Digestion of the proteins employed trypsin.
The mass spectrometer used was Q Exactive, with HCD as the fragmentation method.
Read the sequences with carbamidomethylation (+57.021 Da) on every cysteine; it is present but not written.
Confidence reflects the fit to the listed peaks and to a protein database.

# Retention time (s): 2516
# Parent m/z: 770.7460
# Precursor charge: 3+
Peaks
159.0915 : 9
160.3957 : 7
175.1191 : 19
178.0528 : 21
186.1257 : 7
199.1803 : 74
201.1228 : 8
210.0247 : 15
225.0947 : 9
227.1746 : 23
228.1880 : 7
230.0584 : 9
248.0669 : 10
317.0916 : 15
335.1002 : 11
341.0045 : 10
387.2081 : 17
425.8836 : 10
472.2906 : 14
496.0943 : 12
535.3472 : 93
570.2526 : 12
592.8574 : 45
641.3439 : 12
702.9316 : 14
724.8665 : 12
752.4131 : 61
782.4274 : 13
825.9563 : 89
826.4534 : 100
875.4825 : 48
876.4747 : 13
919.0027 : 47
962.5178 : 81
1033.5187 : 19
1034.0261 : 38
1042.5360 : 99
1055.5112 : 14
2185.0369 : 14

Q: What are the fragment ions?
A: {"175.12": "y1", "199.18": "a2", "201.12": "int TV", "227.17": "b2", "317.09": "int CSS-18", "335.10": "int CSS", "387.21": "b3", "472.29": "y4", "535.35": "y9^2", "592.86": "y10^2", "752.41": "y13^2", "825.96": "y14^2", "826.45": "y14^2 M+1", "875.48": "y15^2", "919.00": "y16^2", "962.52": "y17^2", "1033.52": "y18-18^2", "1034.03": "y18-17^2", "1042.54": "y18^2"}

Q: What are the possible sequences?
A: IICSSVFGFDDKLTVRPSLR
Estimated confidence: firm, 99%
Alternatives: nothing close

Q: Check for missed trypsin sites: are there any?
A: Yes: after K12 (1 in all).

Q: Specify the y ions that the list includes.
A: y1, y4, y9, y10, y13, y14, y15, y16, y17 and y18.

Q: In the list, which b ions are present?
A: b2 and b3.

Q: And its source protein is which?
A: Major vault protein (LOC100380384, A0ABM3DSQ7), residues 628 to 647; it is shared, with other genes numbering 2.